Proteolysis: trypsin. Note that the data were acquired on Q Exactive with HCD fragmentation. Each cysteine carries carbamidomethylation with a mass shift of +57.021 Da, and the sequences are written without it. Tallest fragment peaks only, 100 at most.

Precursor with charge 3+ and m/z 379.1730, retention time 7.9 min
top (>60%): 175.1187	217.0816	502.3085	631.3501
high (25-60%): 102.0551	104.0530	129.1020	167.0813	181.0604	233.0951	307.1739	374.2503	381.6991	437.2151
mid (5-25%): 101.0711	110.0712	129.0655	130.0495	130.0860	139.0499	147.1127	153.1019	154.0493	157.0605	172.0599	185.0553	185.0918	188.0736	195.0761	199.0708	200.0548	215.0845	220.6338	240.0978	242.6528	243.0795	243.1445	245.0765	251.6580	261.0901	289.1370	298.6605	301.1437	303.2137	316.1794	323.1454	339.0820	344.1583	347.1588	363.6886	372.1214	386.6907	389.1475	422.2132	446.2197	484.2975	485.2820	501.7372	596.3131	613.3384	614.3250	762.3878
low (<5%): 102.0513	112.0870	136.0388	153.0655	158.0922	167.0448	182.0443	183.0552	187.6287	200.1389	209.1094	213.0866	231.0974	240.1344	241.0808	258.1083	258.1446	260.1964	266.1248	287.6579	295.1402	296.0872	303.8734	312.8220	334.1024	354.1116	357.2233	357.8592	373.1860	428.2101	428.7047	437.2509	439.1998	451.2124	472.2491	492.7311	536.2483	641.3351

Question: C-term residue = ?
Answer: The residue is arginine (R).

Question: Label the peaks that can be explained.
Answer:
175.1187  y1
303.2137  y2
374.2503  y3
187.6287  y3²⁺
502.3085  y4
251.6580  y4²⁺
631.3501  y5
316.1794  y5²⁺
762.3878  y6
381.6991  y6²⁺
446.2197  y7²⁺
245.0765  b2
158.0922  y1-NH3
357.2233  y3-NH3
484.2975  y4-H2O
485.2820  y4-NH3
243.1445  y4-NH3²⁺
613.3384  y5-H2O
614.3250  y5-NH3
307.1739  y5-H2O²⁺
373.1860  y6-NH3²⁺
437.2151  y7-H2O²⁺
501.7372  y8-H2O²⁺
217.0816  a2
200.1389  AK internal
233.0951  EM-CO internal
240.0978  EQ-H2O internal
243.0795  EM-H2O internal
258.1083  EQ internal
261.0901  EM internal
389.1475  MEQ internal
101.0711  immonium Q
102.0551  immonium E
104.0530  immonium M
112.0870  immonium R-NH3

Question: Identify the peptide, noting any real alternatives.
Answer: DEEMEQAKR - secure

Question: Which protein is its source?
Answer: Myosin-6 (MYH6, P13533), residues 1582 to 1590 (other genes whose proteins hold it: 1).

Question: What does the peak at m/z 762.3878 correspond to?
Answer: You are looking at y6 at m/z 762.3878, which corresponds to the last 6 residues (MEQAKR), charge 1+.

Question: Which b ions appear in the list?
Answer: b2.

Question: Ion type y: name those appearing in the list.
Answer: y1, y2, y3, y4, y5, y6 and y7.